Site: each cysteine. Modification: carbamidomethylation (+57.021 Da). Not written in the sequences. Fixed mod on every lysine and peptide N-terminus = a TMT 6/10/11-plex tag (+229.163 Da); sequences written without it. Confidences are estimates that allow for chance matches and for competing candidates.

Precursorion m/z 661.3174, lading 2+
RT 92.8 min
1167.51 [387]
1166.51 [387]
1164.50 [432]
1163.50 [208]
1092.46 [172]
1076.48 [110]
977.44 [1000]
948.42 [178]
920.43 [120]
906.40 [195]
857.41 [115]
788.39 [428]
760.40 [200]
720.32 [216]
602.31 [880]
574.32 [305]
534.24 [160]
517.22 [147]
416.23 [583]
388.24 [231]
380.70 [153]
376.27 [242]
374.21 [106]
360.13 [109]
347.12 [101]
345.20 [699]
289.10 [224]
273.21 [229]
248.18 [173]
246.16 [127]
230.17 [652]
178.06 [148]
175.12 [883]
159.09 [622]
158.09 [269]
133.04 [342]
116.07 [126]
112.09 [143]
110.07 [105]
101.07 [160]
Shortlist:
1) DAWWCQAR (0.99)
Modified residues: only the fixed ones; Elemental formula: C56[13C]4H85N16[15N]O15S; Calculated mass: 1320.6236 Da; Precursor error: -2.6 ppm; Intensity explained: 76%; Backbone bonds with an ion: 7 of 7; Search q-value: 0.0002; Protein's organism: Mus musculus; Measured neutral mass: 1320.620 Da
What each peak is:
y1	175.12
y2	246.16
y3	374.21
y4	534.24
y5	720.32
y6	906.40
y7	977.44
b1	345.20
b2	416.23
b3	602.31
b4	788.39
b5	948.42
b6	1076.48
y1-NH3	158.09
y4-NH3	517.22
a2	388.24
a3	574.32
a4	760.40
a5	920.43
int CQ	289.10
int WC	347.12
int CQA	360.13
imm. Q	101.07
imm. R-NH3	112.09
imm. C(cam)	133.04
imm. W	159.09
whole tag	230.17

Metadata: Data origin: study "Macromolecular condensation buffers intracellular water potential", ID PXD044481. The sample under study is from Mus musculus. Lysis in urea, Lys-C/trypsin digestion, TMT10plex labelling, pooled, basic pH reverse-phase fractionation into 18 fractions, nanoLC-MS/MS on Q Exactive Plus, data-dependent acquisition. The sample: material: primary lung fibroblasts; tmt channels: control, hypoosmotic, hyperosmotic, low temperature, high temperature (duplicates) mixed in one run. Digestion protease: trypsin. Fragmentation type: HCD.